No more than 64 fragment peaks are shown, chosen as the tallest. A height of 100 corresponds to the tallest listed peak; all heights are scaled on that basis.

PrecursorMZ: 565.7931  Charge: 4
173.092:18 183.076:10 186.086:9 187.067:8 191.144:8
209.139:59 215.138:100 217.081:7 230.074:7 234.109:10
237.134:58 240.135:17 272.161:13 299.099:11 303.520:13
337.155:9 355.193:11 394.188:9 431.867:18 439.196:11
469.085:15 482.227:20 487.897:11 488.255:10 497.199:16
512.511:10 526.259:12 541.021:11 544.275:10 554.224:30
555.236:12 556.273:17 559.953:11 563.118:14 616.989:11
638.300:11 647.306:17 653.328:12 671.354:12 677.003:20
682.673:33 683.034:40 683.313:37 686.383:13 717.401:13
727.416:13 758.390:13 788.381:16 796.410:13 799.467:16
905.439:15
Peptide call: HVSDDMKTHKNPALKAQSGPV, probability 90%
Modifications: none
Formula: C96H158N30O31S
Precursor mass error: +0.1 ppm
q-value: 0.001
Protein: Adenylyl cyclase-associated protein 1 (CAP1, Q01518)
Location: 273-293
Taxon: Homo sapiens
Neutral mass: 2259.143 Da
Fragment matches: 215.138 = y2 | 272.161 = y3 | 686.383 = y7 | 799.467 = y8 | 237.134 = b2 | 439.196 = b4 | 554.224 = b5 | 647.306 = b11^2 | 431.867 = b11^3 | 487.897 = b13^3 | 682.673 = b19^3 | 638.300 = b11-H2O^2 | 209.139 = a2

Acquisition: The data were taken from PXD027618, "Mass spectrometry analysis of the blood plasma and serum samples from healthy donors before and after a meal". Taxon: Homo sapiens. The peptides were measured without protease digestion. The mass spectrometer was Q Exactive HF.